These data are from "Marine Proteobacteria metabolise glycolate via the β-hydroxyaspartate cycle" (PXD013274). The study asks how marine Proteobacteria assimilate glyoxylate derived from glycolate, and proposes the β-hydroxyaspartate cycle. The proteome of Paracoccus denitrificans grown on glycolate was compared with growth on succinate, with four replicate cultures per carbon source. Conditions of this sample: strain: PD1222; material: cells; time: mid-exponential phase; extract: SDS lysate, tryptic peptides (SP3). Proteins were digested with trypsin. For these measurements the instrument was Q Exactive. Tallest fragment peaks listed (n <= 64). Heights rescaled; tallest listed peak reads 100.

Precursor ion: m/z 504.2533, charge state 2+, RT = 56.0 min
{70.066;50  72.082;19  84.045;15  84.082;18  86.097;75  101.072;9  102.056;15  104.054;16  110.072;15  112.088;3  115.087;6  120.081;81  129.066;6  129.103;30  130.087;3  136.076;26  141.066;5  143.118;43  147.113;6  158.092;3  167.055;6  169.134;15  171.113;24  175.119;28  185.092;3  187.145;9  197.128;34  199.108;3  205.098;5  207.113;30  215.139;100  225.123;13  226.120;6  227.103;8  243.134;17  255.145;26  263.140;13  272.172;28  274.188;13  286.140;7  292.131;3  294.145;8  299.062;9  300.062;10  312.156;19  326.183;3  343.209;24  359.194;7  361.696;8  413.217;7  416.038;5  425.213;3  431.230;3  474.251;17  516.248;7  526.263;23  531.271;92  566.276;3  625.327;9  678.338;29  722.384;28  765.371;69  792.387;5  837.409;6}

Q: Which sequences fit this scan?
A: ELSFGMAPR (prob. 99%)

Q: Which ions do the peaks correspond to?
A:
70.066 immonium P
84.045 immonium E-H2O
86.097 immonium L/I
102.056 a1
104.054 immonium M
112.088 immonium R-NH3
120.081 immonium F
158.092 y1-NH3
175.119 y1
205.098 internal-FG
215.139 a2
225.123 b2-H2O
243.134 b2
255.145 y2-NH3
272.172 y2
292.131 internal-SFG
312.156 b3-H2O
326.183 y3-NH3
343.209 y3
474.251 y4
516.248 b5-H2O
531.271 y5
678.338 y6
765.371 y7

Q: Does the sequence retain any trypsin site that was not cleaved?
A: Count: 0.

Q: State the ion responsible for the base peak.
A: m/z 215.139 is identified as a2, representing the first 2 residues (EL), charge 1+, minus CO.